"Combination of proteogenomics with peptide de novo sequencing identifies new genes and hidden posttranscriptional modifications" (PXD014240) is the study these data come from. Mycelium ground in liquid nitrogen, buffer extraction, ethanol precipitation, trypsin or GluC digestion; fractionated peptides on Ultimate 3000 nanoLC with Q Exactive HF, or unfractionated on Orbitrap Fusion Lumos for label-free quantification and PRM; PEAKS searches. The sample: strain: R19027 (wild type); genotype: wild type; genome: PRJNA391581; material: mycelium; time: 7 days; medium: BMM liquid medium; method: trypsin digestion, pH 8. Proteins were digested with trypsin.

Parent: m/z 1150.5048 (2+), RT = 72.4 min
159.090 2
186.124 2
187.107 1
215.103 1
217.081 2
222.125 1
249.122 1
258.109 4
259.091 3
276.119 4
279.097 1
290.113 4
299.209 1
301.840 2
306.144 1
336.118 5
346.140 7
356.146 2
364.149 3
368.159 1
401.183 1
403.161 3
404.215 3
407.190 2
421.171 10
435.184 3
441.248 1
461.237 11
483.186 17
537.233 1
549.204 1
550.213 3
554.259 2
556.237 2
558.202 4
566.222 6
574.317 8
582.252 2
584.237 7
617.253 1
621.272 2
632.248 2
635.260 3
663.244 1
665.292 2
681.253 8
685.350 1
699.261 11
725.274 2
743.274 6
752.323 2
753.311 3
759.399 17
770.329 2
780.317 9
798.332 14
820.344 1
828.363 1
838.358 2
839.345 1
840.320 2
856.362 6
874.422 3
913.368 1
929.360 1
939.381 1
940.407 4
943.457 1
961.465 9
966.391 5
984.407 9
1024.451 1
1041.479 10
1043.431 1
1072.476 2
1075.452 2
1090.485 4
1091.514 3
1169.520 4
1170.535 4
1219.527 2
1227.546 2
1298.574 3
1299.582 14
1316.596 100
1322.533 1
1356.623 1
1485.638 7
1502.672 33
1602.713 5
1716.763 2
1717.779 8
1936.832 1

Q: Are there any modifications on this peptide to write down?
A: Modifications to report: none.

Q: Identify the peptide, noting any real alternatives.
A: DTFGYDVWPEESDGQLGKQE, 0.99

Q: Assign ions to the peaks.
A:
159.090: imm(W)
186.124: internal GK
187.107: internal DV-CO
215.103: internal DV
217.081: b2
249.122: internal TF
258.109: y2-H2O
259.091: y2-NH3
276.119: y2
279.097: internal YD
299.209: internal LGK
306.144: internal TFG
336.118: internal GYD
346.140: b3-H2O
356.146: internal PEE
364.149: b3
368.159: internal FGY
401.183: internal DVW
403.161: b4-H2O
404.215: y3
421.171: b4
435.184: internal GYDV
461.237: y4
483.186: internal FGYD
537.233: y10-NH3^2
556.237: a5
558.202: internal PEESD
566.222: b5-H2O
574.317: y5
584.237: b5
681.253: b6-H2O
685.350: y6-NH3
699.261: b6
759.399: y7
770.329: a7
780.317: b7-H2O
798.332: b7
874.422: y8
940.407: y16^2
943.457: y9-H2O
961.465: y9
966.391: b8-H2O
984.407: b8
1072.476: y10-H2O
1090.485: y10
1219.527: y11
1298.574: y12-H2O
1299.582: y12-NH3
1316.596: y12
1485.638: y13-NH3
1502.672: y13
1716.763: y15
1936.832: y17

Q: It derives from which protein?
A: NADP-dependent oxidoreductase domain-containing protein (SMACR_05610, A0A8S8ZPD0), residues 312 to 331.

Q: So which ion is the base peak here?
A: At m/z 1316.596: y12, corresponding to the last 12 residues (PEESDGQLGKQE), charge 1+.